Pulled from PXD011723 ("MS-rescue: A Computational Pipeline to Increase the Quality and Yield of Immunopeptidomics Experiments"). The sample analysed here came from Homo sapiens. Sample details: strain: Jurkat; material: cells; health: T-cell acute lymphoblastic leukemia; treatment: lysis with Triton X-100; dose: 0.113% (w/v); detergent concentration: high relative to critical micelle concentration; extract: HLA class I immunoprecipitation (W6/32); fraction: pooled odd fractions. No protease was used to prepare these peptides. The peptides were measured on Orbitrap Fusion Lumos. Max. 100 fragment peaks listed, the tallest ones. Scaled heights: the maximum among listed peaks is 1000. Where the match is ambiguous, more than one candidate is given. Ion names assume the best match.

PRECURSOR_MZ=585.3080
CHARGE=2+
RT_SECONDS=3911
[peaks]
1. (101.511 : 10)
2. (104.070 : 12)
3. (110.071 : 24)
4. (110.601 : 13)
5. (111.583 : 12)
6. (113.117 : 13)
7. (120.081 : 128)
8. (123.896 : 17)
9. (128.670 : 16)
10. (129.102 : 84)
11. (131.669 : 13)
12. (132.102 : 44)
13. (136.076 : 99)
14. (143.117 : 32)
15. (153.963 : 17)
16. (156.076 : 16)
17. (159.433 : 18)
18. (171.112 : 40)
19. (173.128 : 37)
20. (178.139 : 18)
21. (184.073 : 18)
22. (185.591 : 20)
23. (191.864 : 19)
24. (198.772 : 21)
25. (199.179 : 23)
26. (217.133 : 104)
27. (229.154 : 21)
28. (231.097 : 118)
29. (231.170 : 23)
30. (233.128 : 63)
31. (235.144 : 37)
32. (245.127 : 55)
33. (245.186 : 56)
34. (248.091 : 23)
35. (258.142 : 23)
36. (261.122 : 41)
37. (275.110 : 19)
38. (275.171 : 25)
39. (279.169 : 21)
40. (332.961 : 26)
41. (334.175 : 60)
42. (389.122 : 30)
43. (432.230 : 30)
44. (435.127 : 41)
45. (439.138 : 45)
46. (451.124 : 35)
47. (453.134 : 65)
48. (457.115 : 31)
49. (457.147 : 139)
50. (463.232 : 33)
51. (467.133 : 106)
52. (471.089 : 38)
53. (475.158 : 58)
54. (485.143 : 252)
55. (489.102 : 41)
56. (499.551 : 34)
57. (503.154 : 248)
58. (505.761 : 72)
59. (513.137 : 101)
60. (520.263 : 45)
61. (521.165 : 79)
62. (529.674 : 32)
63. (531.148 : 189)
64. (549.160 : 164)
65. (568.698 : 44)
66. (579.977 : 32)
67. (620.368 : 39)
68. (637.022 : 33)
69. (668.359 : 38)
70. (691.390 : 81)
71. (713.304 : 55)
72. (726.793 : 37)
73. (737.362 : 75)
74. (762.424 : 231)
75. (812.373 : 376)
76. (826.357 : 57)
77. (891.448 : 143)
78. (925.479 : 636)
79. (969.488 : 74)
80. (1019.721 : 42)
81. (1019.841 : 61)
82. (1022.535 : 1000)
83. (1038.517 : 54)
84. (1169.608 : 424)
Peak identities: 1022.54 = y8+, 925.48 = y7+, 1169.61 = p+, 762.42 = y6+, 891.45 = b7+, 120.08 = immonium F, 217.13 = a2+, 136.08 = immonium Y, 691.39 = y5+, 245.13 = b2+, 1038.52 = b8+, 132.10 = y1+, 279.17 = y2+
Best match: FPYAQRQFL, probability 0.99
Modified residues: none
Formula: C57H80N14O13
Theoretical neutral mass: 1168.6029 Da
Precursor error: -1.3 ppm
Cleavages seen: 6 of 8
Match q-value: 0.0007
Protein match: Nucleotide exchange factor SIL1 (SIL1, Q9H173)
Protein positions: 300-308
Protein's organism: Homo sapiens
Neutral mass: 1168.601 Da